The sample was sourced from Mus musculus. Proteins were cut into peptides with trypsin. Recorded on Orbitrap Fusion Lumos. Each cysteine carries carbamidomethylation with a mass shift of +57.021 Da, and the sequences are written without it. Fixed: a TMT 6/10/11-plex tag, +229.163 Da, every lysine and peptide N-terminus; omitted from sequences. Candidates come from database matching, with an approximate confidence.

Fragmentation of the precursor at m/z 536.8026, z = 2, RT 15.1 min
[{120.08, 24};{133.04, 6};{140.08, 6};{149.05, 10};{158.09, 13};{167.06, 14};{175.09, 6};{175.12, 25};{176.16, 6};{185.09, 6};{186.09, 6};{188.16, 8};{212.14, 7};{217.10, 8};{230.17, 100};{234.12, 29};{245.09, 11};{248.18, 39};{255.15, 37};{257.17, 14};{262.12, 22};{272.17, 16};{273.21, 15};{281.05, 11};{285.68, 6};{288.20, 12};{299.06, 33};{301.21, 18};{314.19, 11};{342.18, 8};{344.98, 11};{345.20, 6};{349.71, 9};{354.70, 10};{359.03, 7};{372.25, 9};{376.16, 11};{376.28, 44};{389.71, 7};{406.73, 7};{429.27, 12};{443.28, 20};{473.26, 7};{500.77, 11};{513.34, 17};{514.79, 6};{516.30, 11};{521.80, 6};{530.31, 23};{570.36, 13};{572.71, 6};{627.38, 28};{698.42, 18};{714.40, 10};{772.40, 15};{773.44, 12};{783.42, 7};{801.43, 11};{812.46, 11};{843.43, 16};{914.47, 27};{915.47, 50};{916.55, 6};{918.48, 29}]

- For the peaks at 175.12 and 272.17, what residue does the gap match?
  Gap of 97.05 observed, consistent with residue mass 97.05 for proline (P).

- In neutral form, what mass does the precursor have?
  A neutral mass of 1071.591 Da follows from (m/z − 1.00728) × 2.

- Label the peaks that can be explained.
  175.12,y1
272.17,y2
772.40,y8
301.21,b1
372.25,b2
443.28,b3
530.31,b4
714.40,b6
801.43,b7
158.09,y1-NH3
255.15,y2-NH3
342.18,y3-NH3
783.42,b7-H2O
273.21,a1
773.44,a7
230.17,whole tag

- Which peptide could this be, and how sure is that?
  AAASPSSPR
Confidence in the match: 0.99

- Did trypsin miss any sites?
  No site was missed.

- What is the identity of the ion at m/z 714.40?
  m/z 714.40 = b6; the first 6 residues (AAASPS), charge 1+.

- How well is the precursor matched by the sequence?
  The calculated value is m/z 536.8011, and the resulting error is +2.9 ppm.